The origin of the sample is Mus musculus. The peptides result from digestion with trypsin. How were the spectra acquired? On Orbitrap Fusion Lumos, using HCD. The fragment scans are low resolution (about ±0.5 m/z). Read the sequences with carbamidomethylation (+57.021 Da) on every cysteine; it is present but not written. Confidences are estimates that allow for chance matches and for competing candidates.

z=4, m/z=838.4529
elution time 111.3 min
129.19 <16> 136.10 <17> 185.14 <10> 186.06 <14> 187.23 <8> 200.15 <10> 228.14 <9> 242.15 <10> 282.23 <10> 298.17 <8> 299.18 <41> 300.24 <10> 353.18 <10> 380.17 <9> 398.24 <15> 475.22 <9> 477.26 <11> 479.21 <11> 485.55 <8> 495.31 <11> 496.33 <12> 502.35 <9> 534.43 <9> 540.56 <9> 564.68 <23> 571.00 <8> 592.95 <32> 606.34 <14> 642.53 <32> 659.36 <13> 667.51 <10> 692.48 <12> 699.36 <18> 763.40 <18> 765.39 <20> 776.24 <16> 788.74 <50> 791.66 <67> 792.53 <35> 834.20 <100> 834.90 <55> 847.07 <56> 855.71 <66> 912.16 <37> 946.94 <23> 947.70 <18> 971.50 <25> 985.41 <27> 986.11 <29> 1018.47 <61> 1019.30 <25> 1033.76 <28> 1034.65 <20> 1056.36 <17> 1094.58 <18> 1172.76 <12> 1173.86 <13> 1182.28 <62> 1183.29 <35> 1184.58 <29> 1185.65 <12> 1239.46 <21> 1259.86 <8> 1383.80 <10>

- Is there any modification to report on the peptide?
  No, none.

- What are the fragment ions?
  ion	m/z
Imm-Y	136.10
b2	186.06
b3-NH3	282.23
b3	299.18
b4-H2O	380.17
b4	398.24
y4	475.22
y8 2+	479.21
b5-NH3	496.33
y16 3+	571.00
y11 2+	592.95
y5	606.34
y12 2+	642.53
b6-NH3	659.36
y22 3+	788.74
y15 2+	791.66
precursor-H2O 4+	834.20
y16 2+	855.71
y17 2+	912.16
y26 3+	946.94
b9-NH3	971.50
y27 3+	985.41
y28 3+	1018.47
y19 2+	1033.76
b11	1172.76
y22 2+	1182.28
y11	1184.58
y11 isotope	1185.65
b13-NH3	1383.80

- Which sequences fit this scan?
  QGLVDYAKLPSLDQLQGQLVGGLTHLMAQTR [99%]

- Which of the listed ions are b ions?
  b2, b3, b4 and b11.

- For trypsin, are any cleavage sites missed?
  Yes; the enzyme missed 1, after K8.